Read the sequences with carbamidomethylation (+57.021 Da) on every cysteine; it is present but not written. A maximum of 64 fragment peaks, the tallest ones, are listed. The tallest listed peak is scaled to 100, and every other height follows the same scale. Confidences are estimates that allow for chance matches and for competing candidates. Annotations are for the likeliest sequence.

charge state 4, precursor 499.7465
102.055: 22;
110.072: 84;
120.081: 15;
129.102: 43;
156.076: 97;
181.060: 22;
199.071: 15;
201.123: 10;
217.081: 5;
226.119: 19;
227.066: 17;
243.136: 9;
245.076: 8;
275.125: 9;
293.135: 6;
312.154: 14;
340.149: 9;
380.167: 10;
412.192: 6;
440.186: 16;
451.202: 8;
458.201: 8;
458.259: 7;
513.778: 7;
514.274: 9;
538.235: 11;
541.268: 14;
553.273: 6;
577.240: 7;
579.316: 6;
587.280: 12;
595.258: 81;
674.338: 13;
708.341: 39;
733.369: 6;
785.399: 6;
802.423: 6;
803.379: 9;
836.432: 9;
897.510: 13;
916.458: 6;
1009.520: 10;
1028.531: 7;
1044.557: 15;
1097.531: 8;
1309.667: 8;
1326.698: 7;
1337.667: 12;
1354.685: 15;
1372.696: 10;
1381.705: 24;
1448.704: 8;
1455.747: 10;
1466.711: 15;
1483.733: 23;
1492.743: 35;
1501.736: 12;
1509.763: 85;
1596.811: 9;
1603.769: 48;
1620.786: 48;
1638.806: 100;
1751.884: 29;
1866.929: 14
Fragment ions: 156.076 = y_1 +H, 293.135 = y_2 +H, 380.167 = y_3 +S, 451.202 = y_4 +A, 538.235 = y_5 +S, 595.258 = y_6 +G, 708.341 = y_7 +L, 836.432 = y_8 +K, 1381.705 = y_12, 1509.763 = y_13 +Q, 1638.806 = y_14 +E, 1751.884 = y_15 +L, 1866.929 = y_16 +D, 245.076 = b_2 +ED, 275.125 = y_2-H2O, 1492.743 = y_13-NH3, 1620.786 = y_14-H2O, 227.066 = b_2-H2O, 340.149 = b_3-H2O, 102.055 = a_1, 217.081 = a_2, 110.072 = imm. H, 120.081 = imm. F
ID: EDLEQRQFNKLGSASHH
Certainty: 0.99
Other possibilities: none
Chemical formula: C84H130N28O29
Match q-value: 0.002
Neutral mass: 1994.957 Da
Residues whose order the peaks leave open: R6-N9

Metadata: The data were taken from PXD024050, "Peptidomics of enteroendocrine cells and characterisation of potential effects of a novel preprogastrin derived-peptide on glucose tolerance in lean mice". Sample organism: Mus musculus. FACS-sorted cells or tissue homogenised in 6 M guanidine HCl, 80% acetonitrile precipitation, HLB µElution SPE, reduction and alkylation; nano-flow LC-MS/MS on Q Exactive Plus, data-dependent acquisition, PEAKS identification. Protease digestion: not performed.